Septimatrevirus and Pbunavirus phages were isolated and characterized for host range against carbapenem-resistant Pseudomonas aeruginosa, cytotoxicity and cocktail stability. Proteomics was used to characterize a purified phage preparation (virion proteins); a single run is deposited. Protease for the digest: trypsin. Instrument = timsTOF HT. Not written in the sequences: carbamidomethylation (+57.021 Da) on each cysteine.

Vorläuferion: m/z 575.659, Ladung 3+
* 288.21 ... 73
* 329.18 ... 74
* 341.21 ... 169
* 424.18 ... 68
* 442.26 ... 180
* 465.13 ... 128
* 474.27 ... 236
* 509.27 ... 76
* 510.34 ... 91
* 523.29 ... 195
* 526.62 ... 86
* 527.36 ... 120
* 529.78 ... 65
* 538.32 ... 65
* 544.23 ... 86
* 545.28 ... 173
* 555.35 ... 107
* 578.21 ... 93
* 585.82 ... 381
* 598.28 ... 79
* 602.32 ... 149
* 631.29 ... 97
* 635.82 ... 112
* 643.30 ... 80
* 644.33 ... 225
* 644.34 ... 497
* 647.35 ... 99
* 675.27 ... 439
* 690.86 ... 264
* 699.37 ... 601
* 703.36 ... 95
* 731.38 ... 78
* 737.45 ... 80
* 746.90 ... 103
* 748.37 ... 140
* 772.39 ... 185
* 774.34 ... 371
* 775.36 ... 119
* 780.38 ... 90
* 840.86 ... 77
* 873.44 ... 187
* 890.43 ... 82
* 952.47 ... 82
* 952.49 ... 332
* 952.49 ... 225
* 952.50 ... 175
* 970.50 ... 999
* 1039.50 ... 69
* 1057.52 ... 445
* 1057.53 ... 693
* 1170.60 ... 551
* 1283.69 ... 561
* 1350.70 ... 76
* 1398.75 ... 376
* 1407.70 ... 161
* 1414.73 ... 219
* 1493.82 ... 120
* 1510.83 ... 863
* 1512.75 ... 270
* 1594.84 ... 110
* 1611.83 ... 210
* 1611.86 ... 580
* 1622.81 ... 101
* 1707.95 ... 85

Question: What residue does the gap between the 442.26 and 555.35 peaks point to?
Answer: The step is 113.09; leucine or isoleucine (L/I) has residue mass 113.08 and matches it.

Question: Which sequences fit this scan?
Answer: LTLNLISPTQPEKDR (confidence 0.99)

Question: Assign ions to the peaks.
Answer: int. TLN 329.18, b4 442.26, a5 527.36, b5-NH3 538.32, b5 555.35, y10²⁺ 585.82, y5 644.34, y12-NH3²⁺ 690.86, y12²⁺ 699.37, b7-H2O 737.45, y13-H2O²⁺ 746.90, y6 772.39, y7 873.44, y8-H2O 952.49, y8 970.50, y9-H2O 1039.50, y9 1057.52, y10 1170.60, y11 1283.69, y13-NH3 1493.82, y13 1510.83, y14-NH3 1594.84, y14 1611.86
Looks chimeric with: NDKGEMVPFNAFATGK [z=3] - y5 523.29, b5 544.23, b6 675.27, b7 774.34